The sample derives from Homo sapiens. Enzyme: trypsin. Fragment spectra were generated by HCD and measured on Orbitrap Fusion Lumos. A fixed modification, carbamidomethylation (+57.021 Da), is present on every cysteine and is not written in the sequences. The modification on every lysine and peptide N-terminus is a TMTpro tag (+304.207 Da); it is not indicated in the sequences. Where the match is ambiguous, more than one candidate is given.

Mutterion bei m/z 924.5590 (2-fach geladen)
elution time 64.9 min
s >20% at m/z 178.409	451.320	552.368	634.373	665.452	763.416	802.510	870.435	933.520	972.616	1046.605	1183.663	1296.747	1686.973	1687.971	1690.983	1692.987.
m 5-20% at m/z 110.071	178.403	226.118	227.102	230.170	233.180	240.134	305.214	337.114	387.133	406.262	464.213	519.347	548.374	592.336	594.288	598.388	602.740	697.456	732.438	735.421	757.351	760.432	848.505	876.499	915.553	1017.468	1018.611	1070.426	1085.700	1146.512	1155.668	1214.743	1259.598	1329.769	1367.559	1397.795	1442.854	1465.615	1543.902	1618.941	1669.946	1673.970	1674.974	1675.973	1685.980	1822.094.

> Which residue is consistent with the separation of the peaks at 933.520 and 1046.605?
The spacing comes out at 113.085. That corresponds to leucine or isoleucine (L/I), residue mass 113.084.

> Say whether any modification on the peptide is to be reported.
No, none to report.

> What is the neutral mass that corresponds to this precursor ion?
Evaluating 2 × (m/z − 1.00728) gives 1847.103 Da.

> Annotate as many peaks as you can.
110.071,imm. H
305.214,intact tag
406.262,b1
451.320,y1
519.347,b2
552.368,y2
592.336,b8²⁺
634.373,b3
665.452,y3
735.421,a4
763.416,b4
802.510,y4
848.505,a5
876.499,b5
915.553,p-H2O²⁺
933.520,b6
972.616,y6
1018.611,a7
1046.605,b7
1085.700,y7
1155.668,a8
1183.663,b8
1214.743,y8
1296.747,b9
1329.769,y9
1397.795,b10
1442.854,y10

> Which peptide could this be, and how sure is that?
  TLDELGIHLTK, very strong, 99%

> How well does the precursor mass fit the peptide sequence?
The expected m/z is 924.5579, making the error +1.1 ppm.

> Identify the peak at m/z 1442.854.
Assignment for m/z 1442.854: y10, i.e. the last 10 residues (LDELGIHLTK), charge 1+.

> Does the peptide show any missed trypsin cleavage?
There are none.